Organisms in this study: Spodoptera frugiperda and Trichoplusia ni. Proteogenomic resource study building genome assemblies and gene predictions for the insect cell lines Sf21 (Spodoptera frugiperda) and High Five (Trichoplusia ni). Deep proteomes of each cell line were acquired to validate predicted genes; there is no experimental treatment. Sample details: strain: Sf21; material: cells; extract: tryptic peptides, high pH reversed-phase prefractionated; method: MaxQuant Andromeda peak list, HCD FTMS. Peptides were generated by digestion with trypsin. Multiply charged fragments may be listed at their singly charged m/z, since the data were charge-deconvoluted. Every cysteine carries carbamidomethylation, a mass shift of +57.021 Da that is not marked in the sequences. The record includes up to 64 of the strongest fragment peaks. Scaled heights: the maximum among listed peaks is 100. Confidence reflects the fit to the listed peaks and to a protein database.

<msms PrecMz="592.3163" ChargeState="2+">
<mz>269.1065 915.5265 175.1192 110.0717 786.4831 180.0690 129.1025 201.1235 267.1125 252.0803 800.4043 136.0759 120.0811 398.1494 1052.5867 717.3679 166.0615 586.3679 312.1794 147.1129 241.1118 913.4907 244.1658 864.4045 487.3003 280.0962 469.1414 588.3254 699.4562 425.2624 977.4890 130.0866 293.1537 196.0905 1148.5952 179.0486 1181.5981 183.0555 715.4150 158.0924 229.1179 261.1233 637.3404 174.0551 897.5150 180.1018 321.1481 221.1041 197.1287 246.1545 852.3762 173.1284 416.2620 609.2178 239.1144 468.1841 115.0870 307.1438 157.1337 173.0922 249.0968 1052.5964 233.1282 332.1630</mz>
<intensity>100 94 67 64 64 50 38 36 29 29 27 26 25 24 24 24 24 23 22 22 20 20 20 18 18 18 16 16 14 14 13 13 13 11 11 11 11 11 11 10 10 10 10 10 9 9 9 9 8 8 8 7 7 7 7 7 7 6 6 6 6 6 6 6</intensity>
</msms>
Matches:
1. MHESLVALAGR - firm
Modified residues: none | Molecular formula: C50H86N16O15S | Matched intensity: 45% | Bond coverage: 8 of 10 | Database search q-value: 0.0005 | Residues whose order the peaks leave open: L8-G10
Peak identities:
110.0717	imm. H
158.0924	y1-NH3
173.1284	int. SL-CO
175.1192	y1
201.1235	int. SL
241.1118	a2
269.1065	b2
398.1494	b3
416.2620	y4
487.3003	y5
586.3679	y6
699.4562	y7
786.4831	y8
897.5150	y9-H2O
915.5265	y9
1052.5867	y10